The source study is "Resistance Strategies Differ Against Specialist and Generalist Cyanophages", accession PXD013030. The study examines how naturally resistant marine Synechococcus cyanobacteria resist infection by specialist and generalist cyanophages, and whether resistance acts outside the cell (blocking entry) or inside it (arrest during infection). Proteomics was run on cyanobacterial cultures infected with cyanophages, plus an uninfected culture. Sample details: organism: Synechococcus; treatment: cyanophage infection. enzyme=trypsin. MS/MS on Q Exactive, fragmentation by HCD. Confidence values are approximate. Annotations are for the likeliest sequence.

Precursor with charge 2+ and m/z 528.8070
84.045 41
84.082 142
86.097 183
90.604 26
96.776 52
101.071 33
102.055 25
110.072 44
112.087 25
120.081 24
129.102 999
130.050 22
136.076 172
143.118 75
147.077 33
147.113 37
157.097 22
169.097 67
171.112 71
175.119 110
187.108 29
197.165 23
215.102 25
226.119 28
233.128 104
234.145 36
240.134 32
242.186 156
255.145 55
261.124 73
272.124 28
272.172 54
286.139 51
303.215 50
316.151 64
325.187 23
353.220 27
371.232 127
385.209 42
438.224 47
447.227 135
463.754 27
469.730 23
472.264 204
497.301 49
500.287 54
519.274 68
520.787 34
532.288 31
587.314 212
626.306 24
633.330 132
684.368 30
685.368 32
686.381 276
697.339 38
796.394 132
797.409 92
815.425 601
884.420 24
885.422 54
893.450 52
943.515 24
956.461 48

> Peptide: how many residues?
A total of 9 residues.

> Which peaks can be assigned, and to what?
175.119	y1 +R
272.172	y2 +P
500.287	y4 +EV
587.314	y5 +S
815.425	y7 +EV
943.515	y8 +K
472.264	y8++
242.186	b2 +LK
371.232	b3 +E
255.145	y2-NH3
797.409	y7-H2O
463.754	y8-NH3++
353.220	b3-H2O
316.151	int EVS
84.045	immonium E-H2O
84.082	immonium K-NH3
86.097	immonium L/I
102.055	immonium E
112.087	immonium R-NH3

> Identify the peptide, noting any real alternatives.
LKEVSEVPR [confident]

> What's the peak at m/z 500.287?
The peak at m/z 500.287 comes from y4, that is, the last 4 residues (EVPR), charge 1+.